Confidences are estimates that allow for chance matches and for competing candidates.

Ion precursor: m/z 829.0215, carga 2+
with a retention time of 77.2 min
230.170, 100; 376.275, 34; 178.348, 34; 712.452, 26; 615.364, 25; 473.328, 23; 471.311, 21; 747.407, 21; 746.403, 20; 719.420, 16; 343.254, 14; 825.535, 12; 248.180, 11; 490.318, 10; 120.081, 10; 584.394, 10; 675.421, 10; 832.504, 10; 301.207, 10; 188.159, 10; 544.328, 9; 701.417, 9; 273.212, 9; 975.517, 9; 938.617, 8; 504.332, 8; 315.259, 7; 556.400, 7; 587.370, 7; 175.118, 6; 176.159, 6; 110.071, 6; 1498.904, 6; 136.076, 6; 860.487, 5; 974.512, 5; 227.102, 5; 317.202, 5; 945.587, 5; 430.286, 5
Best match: [+229.1629]-LQLQILSQQK[+229.1629] 0.99
PTMs: a TMT 6/10/11-plex tag on the N-terminus and a TMT 6/10/11-plex tag on K10; Elemental formula: C69[13C]8H135N17[15N]2O20; Mass error: -3.3 ppm; Share of listed intensity explained: 56%; Neutral mass: 1656.028 Da; Peptide ends: one end was not made by the enzyme
Peak assignments: tag ion at 230.17 | y1 at 376.28 | b4 at 712.45 | y3-NH3 at 615.36 | b2 at 471.31 | y4 at 719.42 | b1 at 343.25 | b5 at 825.54 | b3 at 584.39 | y5 at 832.50 | y4-H2O at 701.42 | b6 at 938.62 | y2 at 504.33 | a1 at 315.26 | a3 at 556.40 | y6 at 945.59

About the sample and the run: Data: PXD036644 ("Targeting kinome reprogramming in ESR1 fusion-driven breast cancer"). The study covers Homo sapiens and Mus musculus. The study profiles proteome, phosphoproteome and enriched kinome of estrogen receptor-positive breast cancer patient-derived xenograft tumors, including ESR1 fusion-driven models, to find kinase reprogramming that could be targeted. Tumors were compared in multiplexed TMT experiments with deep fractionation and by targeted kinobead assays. The protease here was trypsin. Instrument: LTQ Orbitrap (fragmentation by HCD).